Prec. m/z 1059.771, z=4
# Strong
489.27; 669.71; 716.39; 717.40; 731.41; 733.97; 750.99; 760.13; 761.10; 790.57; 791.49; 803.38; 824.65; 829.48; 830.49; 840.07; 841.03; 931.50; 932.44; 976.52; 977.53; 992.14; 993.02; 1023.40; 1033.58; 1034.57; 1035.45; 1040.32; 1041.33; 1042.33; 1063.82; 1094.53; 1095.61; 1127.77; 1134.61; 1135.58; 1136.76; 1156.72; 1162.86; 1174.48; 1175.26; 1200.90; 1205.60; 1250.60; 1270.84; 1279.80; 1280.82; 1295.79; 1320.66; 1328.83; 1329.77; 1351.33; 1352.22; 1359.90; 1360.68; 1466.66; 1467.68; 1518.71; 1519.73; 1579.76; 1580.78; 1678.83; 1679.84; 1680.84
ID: (+304.21)-ESPLSLYNEELVSM(+15.99)NVQGDYEPTDATGFININSLR
Estimated probability: 0.99
Close rivals: -
PTMs: a TMTpro tag on the N-terminus and oxidation on M14
Chemical formula: C178[13C]7H288N44[15N]2O65S
Explained intensity: 66%
Backbone bonds with an ion: 17 of 34
Protein: Argininosuccinate synthase (ASS1, P00966)
Location: 364-398
Protein's organism: Homo sapiens
Order taken from the database: E1-L4, S5-L6, N8-E10, S13-M14, N15-Q17, G18-E21, P22-T23, N30-I31, N32-R35
Identified fragments: 489.27 -> y4, 716.39 -> y6, 717.40 -> y6 M+1, 731.41 -> b4, 760.13 -> y14 2+, 790.57 -> b11 2+, 829.48 -> y7, 830.49 -> y7 M+1, 840.07 -> b12 2+, 931.50 -> b6, 932.44 -> b6 M+1, 976.52 -> y8, 992.14 -> y18 2+, 1033.58 -> y9, 1034.57 -> y9 M+1, 1094.53 -> b7, 1095.61 -> b7 M+1, 1127.77 -> b17 2+, 1134.61 -> y10, 1135.58 -> y10 M+1, 1162.86 -> y21 2+, 1205.60 -> y11, 1279.80 -> y23 2+, 1320.66 -> y12, 1359.90 -> b21 2+, 1466.66 -> b10, 1467.68 -> b10 M+1, 1518.71 -> y14, 1519.73 -> y14 M+1, 1579.76 -> b11, 1580.78 -> b11 M+1, 1678.83 -> b12, 1679.84 -> b12 M+1

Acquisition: The sample material stems from Homo sapiens. The sample: material: retina (macular punch inferior to fovea); mixed in multiplex: post-mortem interval 12 h and 18 h, 7 donors; fraction: high pH fraction 24% acetonitrile. Enzymatic digestion was performed using trypsin. Instrument = Orbitrap Eclipse; fragmentation = CID. MS2 resolution: low (0.5 m/z tolerance).